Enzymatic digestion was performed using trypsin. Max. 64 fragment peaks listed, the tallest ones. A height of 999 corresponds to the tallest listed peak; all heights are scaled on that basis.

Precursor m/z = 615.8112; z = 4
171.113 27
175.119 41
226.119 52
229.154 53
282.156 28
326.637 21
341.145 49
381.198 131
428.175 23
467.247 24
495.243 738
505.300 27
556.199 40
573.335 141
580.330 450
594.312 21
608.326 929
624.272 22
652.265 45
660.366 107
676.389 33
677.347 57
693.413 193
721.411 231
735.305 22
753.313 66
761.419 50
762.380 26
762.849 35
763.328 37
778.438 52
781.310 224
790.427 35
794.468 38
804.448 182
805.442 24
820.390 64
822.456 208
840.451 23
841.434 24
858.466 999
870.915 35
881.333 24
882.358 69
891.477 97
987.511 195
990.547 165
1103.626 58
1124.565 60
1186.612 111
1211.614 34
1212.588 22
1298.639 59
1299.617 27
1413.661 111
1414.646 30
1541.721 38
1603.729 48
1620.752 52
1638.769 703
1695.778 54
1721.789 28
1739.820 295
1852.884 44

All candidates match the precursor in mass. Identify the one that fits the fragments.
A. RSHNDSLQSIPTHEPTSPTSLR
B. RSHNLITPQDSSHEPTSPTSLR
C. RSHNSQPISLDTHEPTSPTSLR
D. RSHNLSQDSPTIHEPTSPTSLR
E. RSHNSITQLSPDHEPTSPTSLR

Best fit: B

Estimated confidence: 0.99
Assignments: {"175.12": "y1", "226.12": "internal-PQ", "341.15": "internal-PQD", "381.20": "b3", "428.18": "internal-PQDS", "467.25": "a4", "495.24": "b4", "573.34": "y5", "580.33": "a5", "608.33": "b5", "652.27": "internal-PQDSSH", "660.37": "y6", "693.41": "a6", "721.41": "b6", "761.42": "y7", "762.85": "y14-NH3^2", "794.47": "a7", "804.45": "b7-H2O", "805.44": "b7-NH3", "822.46": "b7", "840.45": "y8-H2O", "841.43": "y8-NH3", "858.47": "y8", "987.51": "y9", "1124.57": "y10", "1211.61": "y11", "1298.64": "y12", "1413.66": "y13", "1541.72": "y14", "1620.75": "y15-H2O", "1638.77": "y15", "1721.79": "y16-H2O", "1739.82": "y16", "1852.88": "y17"}
Further peaks fit a co-eluting peptide: KIVTLGDGTTVK [z=2] - y5 505.30, y7 677.35, y8 790.43, y9 891.48, y10 990.55, y11 1103.63